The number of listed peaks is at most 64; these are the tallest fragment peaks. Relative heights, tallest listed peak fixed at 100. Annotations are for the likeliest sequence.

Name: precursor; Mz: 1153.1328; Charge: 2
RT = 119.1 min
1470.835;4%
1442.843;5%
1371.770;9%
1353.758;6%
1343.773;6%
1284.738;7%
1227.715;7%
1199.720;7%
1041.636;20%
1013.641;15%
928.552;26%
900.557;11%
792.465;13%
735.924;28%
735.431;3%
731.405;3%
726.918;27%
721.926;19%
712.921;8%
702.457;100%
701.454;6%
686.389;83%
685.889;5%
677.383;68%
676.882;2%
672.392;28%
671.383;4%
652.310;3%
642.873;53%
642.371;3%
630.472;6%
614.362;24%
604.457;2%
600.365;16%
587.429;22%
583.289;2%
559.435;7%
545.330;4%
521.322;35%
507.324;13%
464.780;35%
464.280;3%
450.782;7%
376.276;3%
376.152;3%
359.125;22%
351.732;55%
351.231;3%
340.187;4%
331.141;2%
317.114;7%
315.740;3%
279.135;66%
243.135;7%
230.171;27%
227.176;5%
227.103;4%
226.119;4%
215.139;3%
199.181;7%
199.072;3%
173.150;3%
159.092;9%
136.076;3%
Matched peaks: y2 = 279.135, b1 = 587.429, b2 = 702.457, b4 = 928.552, b5 = 1041.636, b6 = 1227.715, b7 = 1284.738, b8 = 1371.770, b8^2 = 686.389, b9 = 1470.835, b9^2 = 735.924, b10^2 = 792.465, y3-NH3 = 376.152, b8-H2O = 1353.758, b8-H2O^2 = 677.383, b9-H2O^2 = 726.918, a1 = 559.435, a4 = 900.557, a5 = 1013.641, a6 = 1199.720, a8 = 1343.773, a9 = 1442.843, internal LL-CO = 199.181, internal EL-CO = 215.139, internal PE = 227.103, internal LL = 227.176, internal EL = 243.135, internal WGS = 331.141, internal PEL = 340.187, internal PELWG = 583.289, imm. Y = 136.076, imm. W = 159.092, intact tag = 230.171
Putative IDs:
#1 (tmt)-K(tmt)DPELWGSVLLESNPY (high, 99%)
Precursor error: +4.5 ppm
Explained intensity: 61%
Bonds covered: 10 of 15
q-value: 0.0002
Observed mass: 2304.251 Da

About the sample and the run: The analysed material came from Mus musculus. Conditions of this sample: material: spinal cord, Triton X-100 insoluble fraction; extract: 0.5% Triton X-100 insoluble fraction. The digesting enzyme was trypsin. MS used: Orbitrap Fusion Lumos.